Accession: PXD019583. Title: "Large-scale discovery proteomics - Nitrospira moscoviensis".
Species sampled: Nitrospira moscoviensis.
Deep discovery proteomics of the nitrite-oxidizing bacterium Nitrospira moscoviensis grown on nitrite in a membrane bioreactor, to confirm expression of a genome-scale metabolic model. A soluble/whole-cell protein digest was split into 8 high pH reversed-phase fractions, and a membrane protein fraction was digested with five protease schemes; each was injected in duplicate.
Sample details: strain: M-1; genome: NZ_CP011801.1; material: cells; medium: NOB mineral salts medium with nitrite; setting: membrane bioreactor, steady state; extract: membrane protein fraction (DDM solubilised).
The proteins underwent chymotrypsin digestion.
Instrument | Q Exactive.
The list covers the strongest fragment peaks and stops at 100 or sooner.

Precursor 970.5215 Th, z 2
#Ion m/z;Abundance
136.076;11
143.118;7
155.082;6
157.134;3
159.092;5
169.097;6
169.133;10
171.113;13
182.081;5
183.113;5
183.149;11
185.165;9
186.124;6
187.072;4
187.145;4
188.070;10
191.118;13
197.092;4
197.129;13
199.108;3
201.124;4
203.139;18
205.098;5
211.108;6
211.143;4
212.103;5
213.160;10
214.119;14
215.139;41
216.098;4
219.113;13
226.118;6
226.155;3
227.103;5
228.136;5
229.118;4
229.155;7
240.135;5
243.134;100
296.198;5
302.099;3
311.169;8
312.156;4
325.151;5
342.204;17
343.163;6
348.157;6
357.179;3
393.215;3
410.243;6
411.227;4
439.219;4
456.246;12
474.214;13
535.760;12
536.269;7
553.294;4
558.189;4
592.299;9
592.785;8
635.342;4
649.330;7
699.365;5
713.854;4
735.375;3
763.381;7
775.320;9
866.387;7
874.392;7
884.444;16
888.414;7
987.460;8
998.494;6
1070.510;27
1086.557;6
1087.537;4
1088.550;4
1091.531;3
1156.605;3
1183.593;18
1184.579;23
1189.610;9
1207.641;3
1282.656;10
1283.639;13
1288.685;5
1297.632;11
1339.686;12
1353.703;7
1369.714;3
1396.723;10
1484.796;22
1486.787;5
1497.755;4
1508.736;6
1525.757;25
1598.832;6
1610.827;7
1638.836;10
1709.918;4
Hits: {"LEVNPVVTRESDGELVAL": "secure"}
Protein's organism: Nitrospira moscoviensis
Order not fixed by the main ion series: L1-E2, R9-D12, A17-L18
Interpreted peaks:
| m/z | ion |
|---|---|
| 203.139 | y(2) |
| 215.139 | a(2) |
| 243.134 | b(2) |
| 296.198 | int(PVV) |
| 302.099 | int(DGE) |
| 325.151 | int(EVN-H2O) |
| 342.204 | b(3) |
| 343.163 | int(EVN) |
| 410.243 | int(VNPV) |
| 439.219 | b(4)-NH3 |
| 456.246 | b(4) |
| 536.269 | b(5)-NH3 |
| 553.294 | b(5) |
| 635.342 | b(6)-NH3 |
| 763.381 | b(14)^2 |
| 1088.550 | y(10) |
| 1189.610 | y(11) |
| 1207.641 | b(11)-NH3 |
| 1288.685 | y(12) |
| 1339.686 | b(12) |
| 1396.723 | b(13) |
| 1484.796 | y(14) |
| 1497.755 | a(14) |
| 1508.736 | b(14)-NH3 |
| 1525.757 | b(14) |
| 1598.832 | y(15) |
| 1638.836 | b(15) |